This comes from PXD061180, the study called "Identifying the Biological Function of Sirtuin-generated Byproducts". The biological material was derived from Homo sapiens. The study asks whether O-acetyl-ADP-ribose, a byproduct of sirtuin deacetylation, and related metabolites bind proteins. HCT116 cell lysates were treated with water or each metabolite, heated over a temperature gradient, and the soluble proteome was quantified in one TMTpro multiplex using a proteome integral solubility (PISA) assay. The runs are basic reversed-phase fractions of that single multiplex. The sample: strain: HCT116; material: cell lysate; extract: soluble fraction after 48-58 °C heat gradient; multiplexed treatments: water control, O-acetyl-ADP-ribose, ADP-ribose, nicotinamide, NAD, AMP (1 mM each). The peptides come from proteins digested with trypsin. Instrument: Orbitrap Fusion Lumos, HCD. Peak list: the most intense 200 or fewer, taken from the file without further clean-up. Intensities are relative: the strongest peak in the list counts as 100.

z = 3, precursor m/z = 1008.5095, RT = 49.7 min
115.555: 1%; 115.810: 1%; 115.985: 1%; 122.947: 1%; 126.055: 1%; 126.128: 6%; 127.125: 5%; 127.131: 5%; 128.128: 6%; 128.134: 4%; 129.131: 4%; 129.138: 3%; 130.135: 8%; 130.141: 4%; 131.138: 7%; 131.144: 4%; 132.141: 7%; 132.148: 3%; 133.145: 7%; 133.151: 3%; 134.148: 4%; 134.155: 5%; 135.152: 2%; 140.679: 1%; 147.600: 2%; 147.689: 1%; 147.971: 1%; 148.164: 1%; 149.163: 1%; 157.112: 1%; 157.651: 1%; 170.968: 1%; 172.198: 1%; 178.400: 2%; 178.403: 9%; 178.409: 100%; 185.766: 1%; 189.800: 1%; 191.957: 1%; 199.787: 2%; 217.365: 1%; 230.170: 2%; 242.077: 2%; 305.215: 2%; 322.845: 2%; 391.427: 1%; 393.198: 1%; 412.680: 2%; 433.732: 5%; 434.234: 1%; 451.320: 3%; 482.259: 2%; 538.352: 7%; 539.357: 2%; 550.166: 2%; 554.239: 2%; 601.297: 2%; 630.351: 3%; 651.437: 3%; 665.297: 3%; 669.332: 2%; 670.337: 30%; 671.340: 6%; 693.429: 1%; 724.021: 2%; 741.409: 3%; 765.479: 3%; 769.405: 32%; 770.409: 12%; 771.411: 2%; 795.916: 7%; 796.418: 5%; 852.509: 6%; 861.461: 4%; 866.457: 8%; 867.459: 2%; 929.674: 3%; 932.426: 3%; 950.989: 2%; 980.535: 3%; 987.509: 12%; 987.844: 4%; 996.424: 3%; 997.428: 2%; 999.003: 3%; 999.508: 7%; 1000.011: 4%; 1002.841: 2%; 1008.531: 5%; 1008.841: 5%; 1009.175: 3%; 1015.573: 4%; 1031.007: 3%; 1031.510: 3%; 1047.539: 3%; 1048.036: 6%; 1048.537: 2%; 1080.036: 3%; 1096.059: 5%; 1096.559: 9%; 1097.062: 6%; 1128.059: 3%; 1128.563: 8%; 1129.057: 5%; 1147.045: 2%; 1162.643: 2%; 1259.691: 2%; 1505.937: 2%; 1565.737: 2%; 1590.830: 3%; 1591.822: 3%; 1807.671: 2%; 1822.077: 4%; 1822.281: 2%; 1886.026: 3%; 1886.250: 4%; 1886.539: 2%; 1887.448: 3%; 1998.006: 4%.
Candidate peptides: {"[+304.2071]-SYDVPPPPM[+15.9949]EPD[-18.0106]HPFYSNISK[+304.2071]": "leaning, 80%"}
Neutral mass: 3022.507 Da
Labelled peaks: y1 = 451.320, y2 = 538.352, y3 = 651.437, y4 = 765.479, y5 = 852.509, y6 = 1015.573, y7 = 1162.643, y8 = 1259.691, y8++ = 630.351, y11 = 1590.830, y11++ = 795.916, y15++ = 1031.007, y17++ = 1128.059, b3 = 670.337, b4 = 769.405, b5 = 866.457, y15-CH4SO++ = 999.003, y17-CH4SO++ = 1096.059, a4 = 741.409, p-NH3+++ = 1002.841, int PPPPM[+15.9949]E = 665.297, whole tag = 305.215, reporter ion = 126.128, reporter ion = 127.125, reporter ion = 127.131, reporter ion = 128.128, reporter ion = 128.134, reporter ion = 129.131, reporter ion = 129.138, reporter ion = 130.135, reporter ion = 130.141, reporter ion = 131.138, reporter ion = 131.144, reporter ion = 132.141, reporter ion = 132.148, reporter ion = 133.145, reporter ion = 133.151, reporter ion = 134.148, reporter ion = 134.155, reporter ion = 135.152, y2 iso1 = 539.357, b3 iso1 = 671.340, b4 iso1 = 770.409, b4 iso2 = 771.411, y11++ iso1 = 796.418, b5 iso1 = 867.459, y15-CH4SO++ iso1 = 999.508, y15-CH4SO++ iso2 = 1000.011, y15++ iso1 = 1031.510, y17-CH4SO++ iso1 = 1096.559, y17-CH4SO++ iso2 = 1097.062, y11 iso1 = 1591.822